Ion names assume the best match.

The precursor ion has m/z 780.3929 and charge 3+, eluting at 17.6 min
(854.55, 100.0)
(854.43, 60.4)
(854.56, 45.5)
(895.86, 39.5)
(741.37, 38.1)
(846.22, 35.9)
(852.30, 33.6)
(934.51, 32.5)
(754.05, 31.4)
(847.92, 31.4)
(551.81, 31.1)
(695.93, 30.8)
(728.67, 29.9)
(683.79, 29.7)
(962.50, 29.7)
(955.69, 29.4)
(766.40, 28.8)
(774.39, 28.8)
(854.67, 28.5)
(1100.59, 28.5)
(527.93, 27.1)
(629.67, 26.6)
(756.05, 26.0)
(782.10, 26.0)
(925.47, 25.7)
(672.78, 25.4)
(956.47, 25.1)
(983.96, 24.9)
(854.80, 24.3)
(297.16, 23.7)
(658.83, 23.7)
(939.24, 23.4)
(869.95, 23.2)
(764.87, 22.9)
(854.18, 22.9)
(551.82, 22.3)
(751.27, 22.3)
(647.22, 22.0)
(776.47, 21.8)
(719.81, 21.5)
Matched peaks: [(551.81, "y10 2+"), (869.95, "y16 2+"), (683.79, "b13 2+"), (925.47, "y17-NH3 2+"), (774.39, "p-H2O 3+")]
Top candidate: VGMGQKDSYVGDEAQSKRGILT
Probability: 60%

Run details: Material from Mus musculus was analysed. Recorded for this sample: material: muscle; extract: endogenous peptide extract. Digestion protocol: none (no protease). Instrument of acquisition: timsTOF HT.